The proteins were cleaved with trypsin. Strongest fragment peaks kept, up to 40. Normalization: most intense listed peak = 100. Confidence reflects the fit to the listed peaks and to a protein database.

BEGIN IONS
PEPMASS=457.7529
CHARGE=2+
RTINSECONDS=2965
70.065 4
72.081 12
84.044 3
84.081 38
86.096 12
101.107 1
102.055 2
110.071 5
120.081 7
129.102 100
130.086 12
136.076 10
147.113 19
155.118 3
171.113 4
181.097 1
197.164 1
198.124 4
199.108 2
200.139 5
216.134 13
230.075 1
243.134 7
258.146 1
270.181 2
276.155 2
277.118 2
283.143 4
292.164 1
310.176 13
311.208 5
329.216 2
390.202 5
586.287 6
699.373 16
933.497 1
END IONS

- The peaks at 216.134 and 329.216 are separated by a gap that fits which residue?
  The gap equals 113.082 and corresponds to leucine or isoleucine (L/I), which has a residue mass of 113.084.

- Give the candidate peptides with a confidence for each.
  1. SKIEFYK (confidence 90%)

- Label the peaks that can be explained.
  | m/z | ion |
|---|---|
| 147.113 | y1 +K |
| 310.176 | y2 +Y |
| 586.287 | y4 +EF |
| 699.373 | y5 +I |
| 216.134 | b2 +SK |
| 329.216 | b3 +I |
| 129.102 | y1-18 |
| 130.086 | y1-17 |
| 292.164 | y2-18 |
| 198.124 | b2-18 |
| 199.108 | b2-17 |
| 311.208 | b3-18 |
| 390.202 | internal IEF |
| 84.044 | imm E-18 |
| 84.081 | imm K-17 |
| 86.096 | imm L/I |
| 101.107 | imm K |
| 102.055 | imm E |
| 120.081 | imm F |
| 136.076 | imm Y |

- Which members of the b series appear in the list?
  b2 and b3.

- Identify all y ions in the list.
  y1, y2, y4 and y5.

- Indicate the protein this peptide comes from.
  Small ribosomal subunit protein bS6 (rpsF, P56013, Helicobacter pylori), residues 21 to 27.

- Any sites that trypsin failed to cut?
  After K2; 1 in total.